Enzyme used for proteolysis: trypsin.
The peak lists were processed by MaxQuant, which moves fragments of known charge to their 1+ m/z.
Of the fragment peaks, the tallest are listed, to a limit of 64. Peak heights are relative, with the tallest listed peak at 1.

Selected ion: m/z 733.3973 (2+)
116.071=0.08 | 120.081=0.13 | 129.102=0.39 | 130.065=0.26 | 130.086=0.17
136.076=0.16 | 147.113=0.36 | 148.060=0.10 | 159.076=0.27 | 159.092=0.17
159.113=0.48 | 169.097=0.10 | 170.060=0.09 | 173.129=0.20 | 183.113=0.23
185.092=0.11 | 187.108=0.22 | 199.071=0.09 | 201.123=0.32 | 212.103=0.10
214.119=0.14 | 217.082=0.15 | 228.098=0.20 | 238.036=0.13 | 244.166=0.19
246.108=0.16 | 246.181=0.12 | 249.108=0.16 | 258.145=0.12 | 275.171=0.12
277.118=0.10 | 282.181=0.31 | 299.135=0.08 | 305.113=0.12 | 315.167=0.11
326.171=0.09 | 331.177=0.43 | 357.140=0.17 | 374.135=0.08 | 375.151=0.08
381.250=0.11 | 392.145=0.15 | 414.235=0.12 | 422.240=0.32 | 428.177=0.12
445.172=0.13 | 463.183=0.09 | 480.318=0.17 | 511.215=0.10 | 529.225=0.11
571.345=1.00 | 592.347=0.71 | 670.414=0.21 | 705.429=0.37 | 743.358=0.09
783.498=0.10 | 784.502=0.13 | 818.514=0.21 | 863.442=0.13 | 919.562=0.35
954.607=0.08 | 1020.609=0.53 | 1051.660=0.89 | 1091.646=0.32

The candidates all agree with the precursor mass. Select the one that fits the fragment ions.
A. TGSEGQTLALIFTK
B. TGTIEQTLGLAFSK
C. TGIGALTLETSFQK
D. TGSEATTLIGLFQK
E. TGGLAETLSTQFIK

D, i.e. TGSEATTLIGLFQK.

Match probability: 99%
Annotated peaks:
147.113,y_1
275.171,y_2
422.240,y_3
592.347,y_5
705.429,y_6
818.514,y_7
919.562,y_8
1020.609,y_9
1091.646,y_10
159.076,b_2
246.108,b_3
375.151,b_4
129.102,y_1-H2O
130.086,y_1-NH3
258.145,y_2-NH3
228.098,b_3-H2O
357.140,b_4-H2O
428.177,b_5-H2O
529.225,b_6-H2O
743.358,b_8-H2O
120.081,F immonium